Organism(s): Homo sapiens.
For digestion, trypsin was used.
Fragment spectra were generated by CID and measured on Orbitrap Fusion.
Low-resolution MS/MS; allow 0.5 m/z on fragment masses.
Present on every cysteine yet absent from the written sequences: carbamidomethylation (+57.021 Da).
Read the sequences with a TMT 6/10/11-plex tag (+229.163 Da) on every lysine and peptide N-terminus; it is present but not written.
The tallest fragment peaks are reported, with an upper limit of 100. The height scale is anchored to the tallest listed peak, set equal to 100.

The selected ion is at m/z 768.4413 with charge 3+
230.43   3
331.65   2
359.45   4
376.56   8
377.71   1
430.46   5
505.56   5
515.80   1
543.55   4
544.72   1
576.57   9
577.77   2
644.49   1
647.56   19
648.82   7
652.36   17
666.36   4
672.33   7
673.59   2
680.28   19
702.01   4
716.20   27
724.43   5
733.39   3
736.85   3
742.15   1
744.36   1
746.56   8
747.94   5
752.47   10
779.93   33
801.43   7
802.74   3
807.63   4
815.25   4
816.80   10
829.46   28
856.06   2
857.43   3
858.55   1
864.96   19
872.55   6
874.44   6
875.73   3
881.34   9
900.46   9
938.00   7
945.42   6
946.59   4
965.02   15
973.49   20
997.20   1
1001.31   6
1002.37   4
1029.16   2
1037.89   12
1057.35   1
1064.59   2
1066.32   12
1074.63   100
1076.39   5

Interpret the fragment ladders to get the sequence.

Charge 3+ and m/z 768.4413 put the neutral mass of the precursor at 2302.302 Da.

The y ladder begins at 19.018 (water plus a proton) and is read from the C-terminus:
y1 376.56: +357.54 = K(+229.16)
y2 505.56: +129.00 = E
y3 576.57: +71.01 = A
y4 647.56: +70.99 = A
y5 746.56: +99.00 = V
Subtract the last y ion from the whole peptide (MH+): 1556.75 = an unread stretch

b ladder as read from the N-terminus, with a proton (1.007) as the base:
b2 430.46: +429.45 = a gap (could be A + E, or L/I + S, or T + V, after taking off the terminal +229.16, in either order)
b3 543.55: +113.09 = L/I
b4 672.33: +128.78 = E
b5 801.43: +129.10 = E
b6 872.55: +71.12 = A

From b 872.55, y 746.56 and the neutral mass: 685.21 = an unread stretch

Reading, N- to C-terminus: (429.45 Da)LEEA(685.21 Da)VAAEK (unresolved stretches are given as masses). L stands for leucine or isoleucine, which have the same mass.

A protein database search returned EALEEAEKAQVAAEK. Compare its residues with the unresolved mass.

[TMT6plex]-EA accounts for the 429.45 gap (calc. 429.243).
EK[TMT6plex]AQ accounts for the 685.21 gap (calc. 685.396).
Peptide mass: 2302.299 Da (calculated).

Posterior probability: 0.99
Fragment annotation: 829.46 b11^2+ | 973.49 y14^2+ | 864.96 b12^2+ | 680.28 b8^2+ | 647.56 y4 | 652.36 y8^2+ | 816.80 y11^2+ | 900.46 b13^2+ | 881.34 y12^2+ | 576.57 y3 | 746.56 y5 | 376.56 y1 | 672.33 b4 | 801.43 b5 | 872.55 b6 | 505.56 y2 | 430.46 b2 | 543.55 b3 | 577.77 y3 13C | 377.71 y1 13C | 544.72 b3 13C